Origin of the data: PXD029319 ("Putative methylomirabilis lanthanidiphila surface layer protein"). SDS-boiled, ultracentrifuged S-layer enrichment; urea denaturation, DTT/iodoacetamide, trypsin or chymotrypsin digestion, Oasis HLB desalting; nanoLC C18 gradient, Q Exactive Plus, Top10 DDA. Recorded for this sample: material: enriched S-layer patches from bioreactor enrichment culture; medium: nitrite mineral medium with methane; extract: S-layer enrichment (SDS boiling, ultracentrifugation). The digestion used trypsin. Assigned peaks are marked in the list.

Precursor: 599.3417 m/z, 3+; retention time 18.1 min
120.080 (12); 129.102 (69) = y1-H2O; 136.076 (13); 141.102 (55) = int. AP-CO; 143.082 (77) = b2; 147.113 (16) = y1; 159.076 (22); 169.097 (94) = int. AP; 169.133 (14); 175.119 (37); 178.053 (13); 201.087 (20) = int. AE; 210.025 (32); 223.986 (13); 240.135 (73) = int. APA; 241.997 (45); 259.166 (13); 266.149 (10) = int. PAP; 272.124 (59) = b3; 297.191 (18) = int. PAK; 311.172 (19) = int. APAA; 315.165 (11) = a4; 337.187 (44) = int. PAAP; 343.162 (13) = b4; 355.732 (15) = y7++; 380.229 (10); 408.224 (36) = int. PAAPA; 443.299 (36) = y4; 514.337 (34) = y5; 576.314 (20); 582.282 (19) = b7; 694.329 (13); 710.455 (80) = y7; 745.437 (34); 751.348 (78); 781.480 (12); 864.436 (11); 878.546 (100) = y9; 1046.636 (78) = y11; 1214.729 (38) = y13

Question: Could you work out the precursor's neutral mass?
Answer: 1795.003 Da. Working: subtract the proton mass 1.00728 from the m/z, then multiply by 3.

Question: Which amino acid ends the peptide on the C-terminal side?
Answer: K, lysine.

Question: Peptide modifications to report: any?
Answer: No, none to report.

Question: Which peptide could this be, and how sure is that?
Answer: AAEAPAAPAPAPAPVAPAKK
Estimated confidence: 0.99